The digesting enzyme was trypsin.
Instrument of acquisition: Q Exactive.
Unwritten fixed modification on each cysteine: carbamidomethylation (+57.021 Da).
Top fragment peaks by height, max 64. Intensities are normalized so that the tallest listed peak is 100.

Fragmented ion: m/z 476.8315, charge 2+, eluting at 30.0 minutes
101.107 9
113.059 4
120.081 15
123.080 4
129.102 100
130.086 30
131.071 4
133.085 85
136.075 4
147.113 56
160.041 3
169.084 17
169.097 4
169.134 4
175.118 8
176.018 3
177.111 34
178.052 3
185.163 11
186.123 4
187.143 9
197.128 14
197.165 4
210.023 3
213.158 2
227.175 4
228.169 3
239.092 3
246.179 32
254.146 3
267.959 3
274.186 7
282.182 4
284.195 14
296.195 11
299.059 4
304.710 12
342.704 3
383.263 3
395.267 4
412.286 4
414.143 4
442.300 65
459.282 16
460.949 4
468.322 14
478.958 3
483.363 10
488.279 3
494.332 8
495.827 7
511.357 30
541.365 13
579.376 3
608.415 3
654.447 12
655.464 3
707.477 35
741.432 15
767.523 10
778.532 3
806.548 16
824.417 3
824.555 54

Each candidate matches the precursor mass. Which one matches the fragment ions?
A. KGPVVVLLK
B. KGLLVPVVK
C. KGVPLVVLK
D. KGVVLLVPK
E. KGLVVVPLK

B
Tally of matched b and y ions: 4 for A, 13 for B, 4 for C, 4 for D and 5 for E.

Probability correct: 0.99
Ions assigned: y1-H2O = 129.102; y4 = 442.300; y1 = 147.113; y8 = 824.555; b7 = 707.477; y2 = 246.179; y1-NH3 = 130.086; b5 = 511.357; b8 = 806.548; int VP = 197.128; prec-NH3²⁺ = 468.322; int GLL = 284.195; y5 = 541.365; b6²⁺ = 304.710; y6 = 654.447; b6-NH3²⁺ = 296.195; int LV-CO = 185.163; y7 = 767.523; a5 = 483.363; a1 = 101.107; b5-NH3 = 494.332; b2-NH3 = 169.097; b2 = 186.123; b4 = 412.286; b4-NH3 = 395.267; int LL = 227.175; int VP-CO = 169.134; b3-NH3 = 282.182; b6 = 608.415; y2-H2O = 228.169; int GLLV = 383.263; int LV = 213.158